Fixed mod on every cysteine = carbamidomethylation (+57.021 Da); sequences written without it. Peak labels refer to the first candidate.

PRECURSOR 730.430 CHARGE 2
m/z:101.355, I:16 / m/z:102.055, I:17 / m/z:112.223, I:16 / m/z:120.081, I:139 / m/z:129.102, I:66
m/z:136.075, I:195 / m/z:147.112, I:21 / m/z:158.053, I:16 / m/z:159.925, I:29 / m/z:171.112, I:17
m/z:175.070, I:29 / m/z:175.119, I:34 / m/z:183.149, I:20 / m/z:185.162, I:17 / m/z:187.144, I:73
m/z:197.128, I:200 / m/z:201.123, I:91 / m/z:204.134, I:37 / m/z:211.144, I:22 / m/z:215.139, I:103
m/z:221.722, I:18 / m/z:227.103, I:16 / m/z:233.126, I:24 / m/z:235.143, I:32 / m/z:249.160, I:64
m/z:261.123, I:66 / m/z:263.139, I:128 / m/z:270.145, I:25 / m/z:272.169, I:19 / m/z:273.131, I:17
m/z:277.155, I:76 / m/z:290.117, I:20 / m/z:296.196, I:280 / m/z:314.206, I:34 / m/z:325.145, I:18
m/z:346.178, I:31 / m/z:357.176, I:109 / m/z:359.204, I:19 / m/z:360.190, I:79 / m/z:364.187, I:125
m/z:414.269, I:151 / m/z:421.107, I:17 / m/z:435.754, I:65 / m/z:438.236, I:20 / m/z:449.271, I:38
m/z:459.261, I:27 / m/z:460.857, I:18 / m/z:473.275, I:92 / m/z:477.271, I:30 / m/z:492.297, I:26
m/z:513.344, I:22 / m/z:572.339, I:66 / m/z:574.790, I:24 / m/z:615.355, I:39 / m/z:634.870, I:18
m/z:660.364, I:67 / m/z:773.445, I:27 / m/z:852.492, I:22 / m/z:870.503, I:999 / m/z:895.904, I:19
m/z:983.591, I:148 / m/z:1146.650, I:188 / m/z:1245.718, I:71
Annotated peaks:
  136.075 imm(Y)
  175.119 y1
  183.149 int(LP-CO)
  187.144 a2
  197.128 b2-H2O
  201.123 int(TV)
  211.144 int(LP)
  215.139 b2
  235.143 int(VY-CO)
  249.160 int(YL-CO)
  263.139 int(VY)
  272.169 y2
  277.155 int(YL)
  296.196 b3-H2O
  314.206 b3
  346.178 int(TVY-H2O)
  359.204 y3
  364.187 int(TVY)
  435.754 y8²⁺
  459.261 b4-H2O
  473.275 int(VYLP)
  477.271 b4
  492.297 y9²⁺
  572.339 b5-H2O
  660.364 y6
  773.445 y7
  852.492 y8-H2O
  870.503 y8
  983.591 y9
  1146.650 y10
  1245.718 y11
Sequence: ITVYLPLSTISPR
Estimated confidence: 0.99
Modified residues: none
Chemical formula: C68H114N16O19
Theoretical neutral mass: 1458.8446 Da
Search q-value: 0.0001
From protein: Reelin (RELN, P78509)
Residues: 1728-1740
Order taken from the database: I1-T2, S8-I10

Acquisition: This one is from Homo sapiens. Experimental condition: material: cerebrospinal fluid. Protease used: trypsin. Mass spectrometer: Q Exactive. Where isotope peaks gave a fragment's charge, it was converted to its singly charged m/z.